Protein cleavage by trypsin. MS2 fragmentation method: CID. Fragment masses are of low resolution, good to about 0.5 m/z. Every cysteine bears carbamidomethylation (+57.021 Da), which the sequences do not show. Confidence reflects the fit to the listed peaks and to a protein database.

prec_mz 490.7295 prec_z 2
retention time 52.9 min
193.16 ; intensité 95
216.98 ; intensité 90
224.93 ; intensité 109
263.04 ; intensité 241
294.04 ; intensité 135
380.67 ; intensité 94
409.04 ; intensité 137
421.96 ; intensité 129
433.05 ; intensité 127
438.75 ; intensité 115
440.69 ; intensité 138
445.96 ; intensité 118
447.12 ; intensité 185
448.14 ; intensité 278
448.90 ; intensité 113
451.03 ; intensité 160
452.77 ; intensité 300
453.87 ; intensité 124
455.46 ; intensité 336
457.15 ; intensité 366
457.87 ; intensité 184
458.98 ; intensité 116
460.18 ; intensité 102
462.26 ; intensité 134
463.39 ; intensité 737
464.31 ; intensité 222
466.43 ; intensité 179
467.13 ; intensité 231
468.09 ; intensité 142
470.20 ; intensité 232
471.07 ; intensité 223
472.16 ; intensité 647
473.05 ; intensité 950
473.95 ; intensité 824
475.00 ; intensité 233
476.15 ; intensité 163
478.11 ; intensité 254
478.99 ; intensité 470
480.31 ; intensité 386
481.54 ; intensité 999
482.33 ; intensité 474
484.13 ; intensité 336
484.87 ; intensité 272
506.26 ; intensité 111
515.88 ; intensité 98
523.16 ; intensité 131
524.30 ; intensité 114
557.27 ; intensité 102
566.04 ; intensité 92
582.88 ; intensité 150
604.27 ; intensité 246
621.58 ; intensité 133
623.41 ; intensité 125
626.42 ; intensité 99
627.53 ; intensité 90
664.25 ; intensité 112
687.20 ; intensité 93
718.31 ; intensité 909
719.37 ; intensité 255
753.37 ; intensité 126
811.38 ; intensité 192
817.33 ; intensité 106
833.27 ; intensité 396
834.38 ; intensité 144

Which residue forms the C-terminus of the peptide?
That is lysine (K).

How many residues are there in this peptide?
7 residues.

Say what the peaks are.
y2+ +FK (294.04); y3+ +Y (457.15); y4+ +F (604.27); y5+ +N (718.31); y6+ +D (833.27); b2+ +FD (263.04); b5+ +NFY (687.20); precursor-H2O++ (481.54); y5+ isotope (719.37)

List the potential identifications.
FDNFYFK
Posterior probability: 99%
Runners-up: -